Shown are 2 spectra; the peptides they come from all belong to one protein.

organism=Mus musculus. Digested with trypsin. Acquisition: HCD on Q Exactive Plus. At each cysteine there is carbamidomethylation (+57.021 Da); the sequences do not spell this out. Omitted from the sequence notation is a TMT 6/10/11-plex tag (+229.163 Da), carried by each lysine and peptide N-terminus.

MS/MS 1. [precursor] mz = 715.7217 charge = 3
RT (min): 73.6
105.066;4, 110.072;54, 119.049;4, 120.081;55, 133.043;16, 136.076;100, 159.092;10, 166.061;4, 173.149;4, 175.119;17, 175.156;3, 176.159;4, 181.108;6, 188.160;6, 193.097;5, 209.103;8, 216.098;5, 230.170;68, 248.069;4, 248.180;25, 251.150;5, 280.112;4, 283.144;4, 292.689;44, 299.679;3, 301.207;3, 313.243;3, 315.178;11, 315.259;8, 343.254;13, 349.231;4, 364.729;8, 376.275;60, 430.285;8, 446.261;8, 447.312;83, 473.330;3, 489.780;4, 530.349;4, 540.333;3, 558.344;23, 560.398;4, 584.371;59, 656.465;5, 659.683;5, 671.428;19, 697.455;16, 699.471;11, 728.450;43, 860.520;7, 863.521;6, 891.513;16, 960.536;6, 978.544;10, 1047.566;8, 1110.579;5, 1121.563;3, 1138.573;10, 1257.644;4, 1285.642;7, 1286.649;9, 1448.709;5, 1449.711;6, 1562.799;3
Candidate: ISQLGYSCFYIHAK (confidence 0.99)
Assigned peaks:
mz,ion
376.28,y1
447.31,y2
584.37,y3
292.69,y3++
697.46,y4
349.23,y4++
860.52,y5
343.25,b1
430.29,b2
558.34,b3
671.43,b4
728.45,b5
891.51,b6
978.54,b7
1138.57,b8
1285.64,b9
1448.71,b10
540.33,b3-H2O
960.54,b7-H2O
315.26,a1
530.35,a3
863.52,a6
1110.58,a8
1257.64,a9
181.11,internal HA-CO
209.10,internal HA
216.10,internal SQ
248.07,internal SC
251.15,internal IH
110.07,imm. H
120.08,imm. F
133.04,imm. C(cam)
136.08,imm. Y
230.17,whole tag
1286.65,b9 isotope
1449.71,b10 isotope

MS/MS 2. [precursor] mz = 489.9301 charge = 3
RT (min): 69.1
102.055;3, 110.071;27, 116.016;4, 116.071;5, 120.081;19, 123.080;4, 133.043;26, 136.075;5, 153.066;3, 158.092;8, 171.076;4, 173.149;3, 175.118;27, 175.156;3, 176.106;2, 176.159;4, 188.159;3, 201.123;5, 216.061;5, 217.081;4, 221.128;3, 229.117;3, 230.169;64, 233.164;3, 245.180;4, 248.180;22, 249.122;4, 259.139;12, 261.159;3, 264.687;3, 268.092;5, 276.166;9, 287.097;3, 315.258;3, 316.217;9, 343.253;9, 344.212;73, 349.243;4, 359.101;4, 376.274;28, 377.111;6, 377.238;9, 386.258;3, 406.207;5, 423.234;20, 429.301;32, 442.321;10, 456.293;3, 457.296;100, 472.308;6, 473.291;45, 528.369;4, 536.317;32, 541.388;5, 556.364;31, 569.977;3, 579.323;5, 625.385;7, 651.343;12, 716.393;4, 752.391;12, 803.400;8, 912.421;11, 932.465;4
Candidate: NLVCTDLFTR (confidence 0.99)
Assigned peaks:
mz,ion
175.12,y1
276.17,y2
423.23,y3
536.32,y4
651.34,y5
752.39,y6
912.42,y7
344.21,b1
457.30,b2
556.36,b3
716.39,b4
932.47,b6
158.09,y1-NH3
259.14,y2-NH3
406.21,y3-NH3
316.22,a1
429.30,a2
528.37,a3
201.12,internal DL-CO
217.08,internal TD
221.13,internal FT-CO
229.12,internal DL
233.16,internal LF-CO
249.12,internal FT
261.16,internal LF
359.10,internal CTD-H2O
377.11,internal CTD
120.08,imm. F
133.04,imm. C(cam)
230.17,whole tag

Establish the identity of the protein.
Probable ATP-dependent RNA helicase DDX6 (Ddx6, P54823).

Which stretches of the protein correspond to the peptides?
ISQLGYSCFYIHAK (354-367), NLVCTDLFTR (387-396).

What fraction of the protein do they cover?
They cover 24 of 483 residues (5%).